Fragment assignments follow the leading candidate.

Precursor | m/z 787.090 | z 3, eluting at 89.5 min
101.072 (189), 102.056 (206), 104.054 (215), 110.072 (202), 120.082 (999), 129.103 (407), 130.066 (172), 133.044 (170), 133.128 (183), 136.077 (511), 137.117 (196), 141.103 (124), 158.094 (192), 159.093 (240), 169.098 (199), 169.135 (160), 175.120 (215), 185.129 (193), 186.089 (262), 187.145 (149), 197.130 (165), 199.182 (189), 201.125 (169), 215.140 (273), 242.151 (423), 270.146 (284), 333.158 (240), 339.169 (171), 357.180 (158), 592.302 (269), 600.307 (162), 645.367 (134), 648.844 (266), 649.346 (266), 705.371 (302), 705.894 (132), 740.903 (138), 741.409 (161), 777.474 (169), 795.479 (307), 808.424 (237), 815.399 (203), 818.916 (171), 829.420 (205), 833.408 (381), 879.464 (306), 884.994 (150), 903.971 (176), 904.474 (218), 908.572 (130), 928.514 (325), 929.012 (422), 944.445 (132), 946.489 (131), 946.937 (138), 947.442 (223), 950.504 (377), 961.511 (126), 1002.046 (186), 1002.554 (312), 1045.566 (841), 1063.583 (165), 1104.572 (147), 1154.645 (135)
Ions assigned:
y1: 175.120
y5: 645.367
y6: 808.424
y7: 879.464
y8: 950.504
y9: 1063.583
y15++: 884.994
y16++: 928.514
y17++: 1002.046
y18++: 1045.566
b3: 270.146
b4: 357.180
b11++: 592.302
b12++: 648.844
b14++: 740.903
y1-NH3: 158.094
b4-H2O: 339.169
a3: 242.151
internal LA: 185.129
imm. E: 102.056
imm. H: 110.072
imm. F: 120.082
imm. Y: 136.077
b12++ M+1: 649.346
b14++ M+1: 741.409
y16++ M+1: 929.012
y17++ M+1: 1002.554
Interpretation: [Acetyl]-AGVSFSGHRLELLAAYEEVIR
Posterior probability: 0.99
Mods: acetylation on the N-terminus | Chemical formula: C106H167N29O32 | Share of listed intensity explained: 53% | From protein: Drebrin (DBN1, Q16643) | Protein positions: 2-22 | Protein's organism: Homo sapiens | Order taken from the database: A1-V3, G7-E11, E17-I20

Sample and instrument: The specimen is from Homo sapiens. Recorded for this sample: extract: whole proteome; method: triplex SILAC (light/medium/heavy), basic reversed-phase fractionation, Q Exactive; silac mix: light DMSO, medium lenalidomide 1 uM, heavy lenalidomide 10 uM; fraction: 20. Digested with trypsin. Fragment ions were generated by HCD.